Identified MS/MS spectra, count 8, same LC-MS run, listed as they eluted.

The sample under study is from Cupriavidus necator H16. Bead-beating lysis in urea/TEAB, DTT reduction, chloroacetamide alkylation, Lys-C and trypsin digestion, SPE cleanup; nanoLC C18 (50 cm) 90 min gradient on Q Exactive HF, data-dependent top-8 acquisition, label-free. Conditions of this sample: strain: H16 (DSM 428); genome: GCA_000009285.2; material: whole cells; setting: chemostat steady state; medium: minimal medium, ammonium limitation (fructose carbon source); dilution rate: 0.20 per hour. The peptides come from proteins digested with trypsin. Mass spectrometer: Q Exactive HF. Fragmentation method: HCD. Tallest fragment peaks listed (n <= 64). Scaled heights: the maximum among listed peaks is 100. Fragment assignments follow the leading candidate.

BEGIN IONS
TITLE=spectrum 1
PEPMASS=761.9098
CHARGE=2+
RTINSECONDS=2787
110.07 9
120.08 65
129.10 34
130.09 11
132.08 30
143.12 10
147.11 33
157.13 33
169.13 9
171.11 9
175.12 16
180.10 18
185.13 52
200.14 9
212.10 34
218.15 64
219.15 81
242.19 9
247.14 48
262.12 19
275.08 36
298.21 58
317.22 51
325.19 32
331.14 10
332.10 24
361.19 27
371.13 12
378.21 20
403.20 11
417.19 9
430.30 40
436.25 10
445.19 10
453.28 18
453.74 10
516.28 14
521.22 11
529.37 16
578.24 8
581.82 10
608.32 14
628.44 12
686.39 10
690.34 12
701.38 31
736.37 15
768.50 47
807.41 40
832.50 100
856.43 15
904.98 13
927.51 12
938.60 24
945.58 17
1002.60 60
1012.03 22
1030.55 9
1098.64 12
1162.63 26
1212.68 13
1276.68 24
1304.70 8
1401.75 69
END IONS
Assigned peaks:
| m/z | ion |
|---|---|
| 832.50 | y(8) |
| 219.15 | a(2) |
| 120.08 | imm. F |
| 218.15 | y(2) |
| 1002.60 | y(10) |
| 317.22 | y(3) |
| 247.14 | b(2) |
| 768.50 | y(8)-CH4SO |
| 430.30 | y(4) |
| 275.08 | int NC(+57.02) |
| 129.10 | y(1)-H2O |
| 147.11 | y(1) |
| 361.19 | b(3) |
| 1162.63 | y(11) |
| 332.10 | int NC(+57.02)G |
| 938.60 | y(10)-CH4SO |
| 1276.68 | y(12) |
| 262.12 | int FN |
| 945.58 | y(9) |
| 529.37 | y(5) |
| 1212.68 | y(12)-CH4SO |
| 1098.64 | y(11)-CH4SO |
| 628.44 | y(6) |
| 130.09 | y(1)-NH3 |
| 403.20 | int GM(+15.99)VV |
| 521.22 | b(4) |
| 445.19 | int NC(+57.02)GI |
| 143.12 | int GI-CO |
| 581.82 | y(11)++ |
| 331.14 | int C(+57.02)GI |
| 171.11 | int GI |
| 200.14 | y(2)-H2O |
| 578.24 | b(5) |
What it could be:
- VFNC(+57.02)GIGM(+15.99)VVIVAK	very high, 99%
Mass error: +0.2 ppm
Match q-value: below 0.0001

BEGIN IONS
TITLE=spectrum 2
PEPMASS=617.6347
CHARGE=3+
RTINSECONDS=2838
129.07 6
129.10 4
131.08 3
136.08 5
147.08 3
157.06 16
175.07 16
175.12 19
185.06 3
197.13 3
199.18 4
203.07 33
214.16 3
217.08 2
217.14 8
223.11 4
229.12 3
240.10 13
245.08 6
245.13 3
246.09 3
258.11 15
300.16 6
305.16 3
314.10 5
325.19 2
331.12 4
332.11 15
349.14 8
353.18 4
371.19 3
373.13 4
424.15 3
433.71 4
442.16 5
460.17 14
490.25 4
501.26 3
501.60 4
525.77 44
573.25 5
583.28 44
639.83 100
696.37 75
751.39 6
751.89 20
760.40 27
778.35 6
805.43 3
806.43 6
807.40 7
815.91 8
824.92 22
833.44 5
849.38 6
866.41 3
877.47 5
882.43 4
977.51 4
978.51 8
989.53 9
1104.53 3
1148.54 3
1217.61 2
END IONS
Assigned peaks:
| m/z | ion |
|---|---|
| 639.83 | y(11)++ |
| 696.37 | y(12)++ |
| 525.77 | y(9)++ |
| 583.28 | y(10)++ |
| 203.07 | b(2) |
| 760.40 | y(13)++ |
| 824.92 | y(14)++ |
| 751.89 | y(13)-NH3++ |
| 175.12 | y(1) |
| 175.07 | a(2) |
| 332.11 | b(3) |
| 258.11 | int EQ |
| 460.17 | b(4) |
| 240.10 | int EQ-H2O |
| 815.91 | y(14)-H2O++ |
| 751.39 | y(13)-H2O++ |
| 129.07 | int AG |
| 849.38 | y(7)-NH3 |
| 778.35 | y(6)-NH3 |
| 300.16 | int IDA |
| 245.08 | int DE |
| 442.16 | b(4)-H2O |
| 573.25 | b(5) |
| 136.08 | imm. Y |
| 314.10 | b(3)-H2O |
| 882.43 | y(15)++ |
| 433.71 | y(7)++ |
| 353.18 | int EQI-H2O |
| 490.25 | y(8)++ |
| 373.13 | int DEQ |
| 1148.54 | y(10)-NH3 |
| 229.12 | int ID |
| 185.06 | b(2)-H2O |
| 866.41 | y(7) |
| 371.19 | int EQI |
| 305.16 | y(4)++ |
| 217.08 | int DE-CO |
What it could be:
- SDEQIIDALAGEYRDR	very high, 99%
Mass error: +0.9 ppm
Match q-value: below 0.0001

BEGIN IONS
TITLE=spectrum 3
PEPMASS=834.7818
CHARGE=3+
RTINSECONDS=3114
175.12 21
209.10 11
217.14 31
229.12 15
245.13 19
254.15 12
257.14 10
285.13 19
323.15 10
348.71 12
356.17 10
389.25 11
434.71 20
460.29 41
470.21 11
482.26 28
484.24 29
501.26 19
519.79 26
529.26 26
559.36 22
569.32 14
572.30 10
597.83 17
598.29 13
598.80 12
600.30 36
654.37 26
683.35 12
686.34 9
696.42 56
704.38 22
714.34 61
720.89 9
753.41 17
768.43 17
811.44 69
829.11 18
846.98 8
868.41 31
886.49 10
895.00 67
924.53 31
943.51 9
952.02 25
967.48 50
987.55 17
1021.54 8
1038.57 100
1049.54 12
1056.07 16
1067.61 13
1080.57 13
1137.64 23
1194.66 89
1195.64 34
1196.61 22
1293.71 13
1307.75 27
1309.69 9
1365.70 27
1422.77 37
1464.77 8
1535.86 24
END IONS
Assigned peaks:
| m/z | ion |
|---|---|
| 1038.57 | y(9) |
| 1194.66 | y(11) |
| 811.44 | y(7) |
| 895.00 | y(17)++ |
| 714.34 | b(6) |
| 696.42 | y(6) |
| 967.48 | b(9) |
| 460.29 | y(4) |
| 1422.77 | y(13) |
| 600.30 | b(5) |
| 868.41 | b(8) |
| 217.14 | a(2) |
| 924.53 | y(8) |
| 484.24 | b(9)++ |
| 482.26 | int PGVID |
| 1307.75 | y(12) |
| 1365.70 | b(13) |
| 519.79 | y(9)++ |
| 654.37 | y(12)++ |
| 529.26 | b(4) |
| 952.02 | y(18)++ |
| 1535.86 | y(14) |
| 1137.64 | y(10) |
| 704.38 | y(20)+++ |
| 559.36 | y(5) |
| 175.12 | y(1) |
| 434.71 | b(8)++ |
| 285.13 | int FH |
| 245.13 | b(2) |
| 501.26 | a(4) |
| 829.11 | precursor-NH3+++ |
| 987.55 | y(19)++ |
| 753.41 | y(21)+++ |
| 768.43 | y(14)++ |
| 597.83 | y(11)++ |
| 1056.07 | y(20)++ |
| 229.12 | int ID |
| 569.32 | y(10)++ |
| 1080.57 | b(10) |
| 683.35 | b(13)++ |
| 348.71 | y(6)++ |
| 254.15 | int PGV |
| 470.21 | int FHAN |
| 389.25 | y(3) |
| 209.10 | int HA |
| 572.30 | a(5) |
| 886.49 | y(17)-NH3++ |
| 323.15 | int HAN |
| 257.14 | int FH-CO |
| 356.17 | int FHA |
| 943.51 | y(18)-NH3++ |
| 686.34 | a(6) |
| 1464.77 | b(14) |
| 1021.54 | y(9)-NH3 |
What it could be:
- MIFHANPGVIDLGVNIDHVATLR	very high, 99%
Mass error: +0.9 ppm
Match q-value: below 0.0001

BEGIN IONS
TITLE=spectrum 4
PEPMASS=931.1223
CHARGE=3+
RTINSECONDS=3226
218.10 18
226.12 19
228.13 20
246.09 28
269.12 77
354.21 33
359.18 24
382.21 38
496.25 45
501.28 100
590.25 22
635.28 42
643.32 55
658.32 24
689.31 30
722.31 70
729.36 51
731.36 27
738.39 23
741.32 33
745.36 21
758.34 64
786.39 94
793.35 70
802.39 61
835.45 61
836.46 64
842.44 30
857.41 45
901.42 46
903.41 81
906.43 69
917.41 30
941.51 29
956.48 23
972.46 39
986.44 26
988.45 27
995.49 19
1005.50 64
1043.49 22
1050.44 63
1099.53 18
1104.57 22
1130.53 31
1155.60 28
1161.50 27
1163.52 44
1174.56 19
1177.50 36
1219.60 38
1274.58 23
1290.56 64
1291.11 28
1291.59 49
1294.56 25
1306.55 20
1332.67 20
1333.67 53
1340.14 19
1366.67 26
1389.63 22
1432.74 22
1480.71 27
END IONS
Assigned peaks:
| m/z | ion |
|---|---|
| 903.41 | y(7) |
| 1050.44 | y(8) |
| 1163.52 | y(9) |
| 1291.11 | y(21)++ |
| 1155.60 | b(10) |
| 731.36 | y(5) |
| 986.44 | y(8)-CH4SO |
| 1294.56 | y(10) |
| 995.49 | y(16)++ |
| 1099.53 | y(9)-CH4SO |
What it could be:
- IPSFEEVKPQLTQMLM(+15.99)GDQNWQR	high, 90%
Mass error: -0.7 ppm
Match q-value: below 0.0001
Likely co-fragmented peptide: NMITGAAQM(+15.99)DGAILVC(+57.02)SAADGPMPQTR, 3+, precursor 931.43. Ions: b(2) 246.09, b(3) 359.18, y(4) 501.28, y(7) 786.39, y(8) 901.42, y(9) 972.46, y(10) 1043.49, y(11) 1130.53, b(12) 1177.50, y(12) 1290.56, y(13) 1389.63

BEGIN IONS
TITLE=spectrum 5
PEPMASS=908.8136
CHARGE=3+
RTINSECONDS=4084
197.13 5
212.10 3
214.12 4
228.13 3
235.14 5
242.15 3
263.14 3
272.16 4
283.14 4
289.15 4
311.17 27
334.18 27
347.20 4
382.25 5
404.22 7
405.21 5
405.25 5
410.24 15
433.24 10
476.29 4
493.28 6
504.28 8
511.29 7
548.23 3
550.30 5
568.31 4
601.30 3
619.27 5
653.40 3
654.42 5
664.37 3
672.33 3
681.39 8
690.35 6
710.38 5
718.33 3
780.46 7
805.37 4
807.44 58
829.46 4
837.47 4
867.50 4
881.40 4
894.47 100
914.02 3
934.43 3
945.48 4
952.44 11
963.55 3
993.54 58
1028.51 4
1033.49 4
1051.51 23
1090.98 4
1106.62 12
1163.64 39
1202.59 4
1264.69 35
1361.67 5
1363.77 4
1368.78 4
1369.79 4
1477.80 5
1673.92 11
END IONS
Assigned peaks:
| m/z | ion |
|---|---|
| 894.47 | y(8) |
| 807.44 | y(7) |
| 993.54 | y(9) |
| 1163.64 | y(11) |
| 1264.69 | y(12) |
| 334.18 | b(3) |
| 311.17 | int PVN |
| 1051.51 | b(10) |
| 410.24 | int VPVN |
| 1106.62 | y(10) |
| 952.44 | b(9) |
| 1673.92 | y(16) |
| 433.24 | b(4) |
| 504.28 | b(5) |
| 404.22 | y(7)++ |
| 511.29 | int PVNVT |
| 690.35 | b(7) |
| 197.13 | int VP |
| 1477.80 | y(14) |
| 235.14 | int YV-CO |
| 710.38 | y(6) |
| 1361.67 | b(13) |
| 405.25 | a(4) |
| 568.31 | int PVNVTG |
| 837.47 | y(16)++ |
| 1033.49 | b(10)-H2O |
| 805.37 | b(8) |
| 214.12 | int VN |
| 476.29 | a(5) |
| 1363.77 | y(13) |
| 272.16 | int TGL |
| 347.20 | y(3) |
| 934.43 | b(9)-H2O |
| 601.30 | b(6)-H2O |
| 263.14 | int YV |
| 672.33 | b(7)-H2O |
What it could be:
- GLYVADADFVPVNVTGLVSPSYLATR	very high, 99%
Mass error: +0.7 ppm
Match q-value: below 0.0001

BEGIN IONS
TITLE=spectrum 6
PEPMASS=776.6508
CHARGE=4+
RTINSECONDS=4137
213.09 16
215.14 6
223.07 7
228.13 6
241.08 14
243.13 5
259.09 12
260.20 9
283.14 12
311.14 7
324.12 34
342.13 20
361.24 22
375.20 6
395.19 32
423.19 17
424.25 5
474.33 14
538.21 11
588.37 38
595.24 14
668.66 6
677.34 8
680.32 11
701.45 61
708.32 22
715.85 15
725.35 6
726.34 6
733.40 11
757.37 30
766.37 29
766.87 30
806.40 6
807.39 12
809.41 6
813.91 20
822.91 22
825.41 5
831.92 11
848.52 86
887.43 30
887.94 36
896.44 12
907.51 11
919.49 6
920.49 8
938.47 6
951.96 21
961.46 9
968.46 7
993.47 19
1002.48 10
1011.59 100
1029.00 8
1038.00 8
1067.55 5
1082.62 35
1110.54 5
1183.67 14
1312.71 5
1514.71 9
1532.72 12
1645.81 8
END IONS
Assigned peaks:
| m/z | ion |
|---|---|
| 1011.59 | y(8) |
| 848.52 | y(7) |
| 701.45 | y(6) |
| 588.37 | y(5) |
| 887.94 | b(17)-H2O++ isotope |
| 1082.62 | y(9) |
| 324.12 | b(3)-NH3 |
| 887.43 | b(17)-H2O++ |
| 766.87 | b(15)-H2O++ isotope |
| 766.37 | b(15)-H2O++ |
| 708.32 | b(7)-NH3 |
| 822.91 | b(16)-H2O++ |
| 361.24 | y(3) |
| 951.96 | b(18)-H2O++ |
| 423.19 | b(4)-NH3 |
| 213.09 | int PD |
| 715.85 | b(14)-H2O++ |
| 595.24 | b(6)-NH3 |
| 1183.67 | y(10) |
| 474.33 | y(4) |
| 241.08 | int EE-H2O |
| 807.39 | b(8)-NH3 |
| 896.44 | b(17)++ |
| 259.09 | int EE |
| 1532.72 | b(15)-NH3 |
| 283.14 | int YF-CO |
| 831.92 | b(16)++ |
| 538.21 | b(5)-NH3 |
| 1002.48 | b(19)-H2O++ |
| 260.20 | y(2) |
| 1038.00 | b(20)-H2O++ |
| 1645.81 | b(16)-NH3 |
| 311.14 | int YF |
| 725.35 | b(7) |
| 228.13 | int LN |
| 806.40 | b(8)-H2O |
| 375.20 | int FLN |
| 919.49 | b(9)-H2O |
| 215.14 | int IT |
| 243.13 | int IE |
| 1312.71 | y(11) |
What it could be:
- QPDVDGIVITHGTDTIEETAYFLNLTLK	high, 90%
Mass error: -0.6 ppm
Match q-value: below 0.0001

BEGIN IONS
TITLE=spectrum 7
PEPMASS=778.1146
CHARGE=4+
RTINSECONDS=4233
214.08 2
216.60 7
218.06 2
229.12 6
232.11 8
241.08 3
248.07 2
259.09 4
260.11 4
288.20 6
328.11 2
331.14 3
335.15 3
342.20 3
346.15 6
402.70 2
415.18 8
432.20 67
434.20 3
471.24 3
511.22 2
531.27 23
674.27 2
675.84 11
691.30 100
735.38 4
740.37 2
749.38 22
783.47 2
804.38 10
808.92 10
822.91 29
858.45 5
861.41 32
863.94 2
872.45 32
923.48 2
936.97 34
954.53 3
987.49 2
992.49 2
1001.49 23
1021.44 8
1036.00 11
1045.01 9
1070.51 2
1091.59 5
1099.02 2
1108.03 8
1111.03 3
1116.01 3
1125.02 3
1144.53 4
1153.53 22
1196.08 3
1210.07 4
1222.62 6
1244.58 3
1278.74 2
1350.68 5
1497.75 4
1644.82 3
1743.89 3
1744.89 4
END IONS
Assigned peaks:
| m/z | ion |
|---|---|
| 691.30 | y(5) |
| 432.20 | y(3) |
| 936.97 | b(15)++ |
| 872.45 | b(14)++ |
| 861.41 | y(7) |
| 822.91 | b(13)++ |
| 531.27 | y(4) |
| 1001.49 | b(16)++ |
| 749.38 | b(12)++ |
| 1153.53 | b(19)++ |
| 1036.00 | b(17)-H2O++ |
| 675.84 | b(11)++ |
| 804.38 | y(6) |
| 1045.01 | b(17)++ |
| 232.11 | int MQ-CO |
| 415.18 | y(3)-NH3 |
| 1021.44 | y(8) |
| 216.60 | y(3)++ |
| 1222.62 | b(10) |
| 346.15 | y(5)++ |
| 229.12 | b(2) |
| 1091.59 | b(9) |
| 1350.68 | b(11) |
| 1497.75 | b(12) |
| 1210.07 | b(20)++ |
| 259.09 | int EE |
| 260.11 | int MQ |
| 1744.89 | b(14) isotope |
| 1144.53 | b(19)-H2O++ |
| 1644.82 | b(13) |
| 335.15 | y(2) |
| 331.14 | int C(+57.02)GI |
| 954.53 | b(8) |
| 241.08 | int EE-H2O |
| 342.20 | b(3) |
| 1116.01 | b(18)-H2O++ |
| 471.24 | b(4) |
| 1125.02 | b(18)++ |
| 1743.89 | b(14) |
| 218.06 | int C(+57.02)G |
| 511.22 | y(8)++ |
| 674.27 | y(5)-NH3 |
| 992.49 | b(16)-H2O++ |
| 402.70 | y(6)++ |
| 248.07 | int SC(+57.02) |
| 863.94 | b(14)-NH3++ |
| 740.37 | b(12)-H2O++ |
What it could be:
- DLLEIVRDHMQFFVEESC(+57.02)GIC(+57.02)VPC(+57.02)R	very high, 99%
Mass error: +0.1 ppm
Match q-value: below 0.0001

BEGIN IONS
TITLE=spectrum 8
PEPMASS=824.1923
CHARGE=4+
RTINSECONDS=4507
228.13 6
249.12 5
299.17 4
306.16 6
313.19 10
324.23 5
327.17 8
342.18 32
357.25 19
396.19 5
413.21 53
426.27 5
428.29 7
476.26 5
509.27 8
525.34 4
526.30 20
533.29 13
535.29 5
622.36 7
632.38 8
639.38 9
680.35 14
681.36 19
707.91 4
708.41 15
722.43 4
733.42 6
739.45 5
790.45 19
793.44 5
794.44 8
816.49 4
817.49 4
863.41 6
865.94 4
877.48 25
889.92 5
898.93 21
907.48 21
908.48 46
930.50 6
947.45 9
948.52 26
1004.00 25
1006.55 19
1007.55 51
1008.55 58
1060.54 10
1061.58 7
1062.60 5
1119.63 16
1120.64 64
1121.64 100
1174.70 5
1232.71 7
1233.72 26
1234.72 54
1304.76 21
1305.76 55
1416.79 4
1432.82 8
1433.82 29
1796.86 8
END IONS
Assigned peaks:
| m/z | ion |
|---|---|
| 948.52 | y(10) |
| 1004.00 | b(18)++ |
| 877.48 | y(9) |
| 898.93 | b(16)++ |
| 1006.55 | y(29)+++ |
| 790.45 | y(8) |
| 357.25 | y(3) |
| 1060.54 | b(19)++ |
| 947.45 | b(17)++ |
| 1796.86 | b(16) |
| 632.38 | y(6) |
| 428.29 | y(4) |
| 733.42 | y(7) |
| 930.50 | y(10)-H2O |
| 863.41 | b(15)++ |
| 889.92 | b(16)-H2O++ |
| 324.23 | int PII |
| 249.12 | a(2) |
What it could be:
- FEGPLGSFFLREESEAPIILLASGTGFAPIK	high, 90%
Mass error: +0.5 ppm
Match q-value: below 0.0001
Likely co-fragmented peptide: NVQAILVNIFGGIMR, 2+, precursor 822.97. Ions: y(2) 306.16, b(3) 342.18, b(4) 413.21, y(4) 476.26, b(5) 526.30, y(5) 533.29, b(6) 639.38, y(6) 680.35, y(7) 793.44, y(8) 907.48, y(10) 1119.63, y(11) 1232.71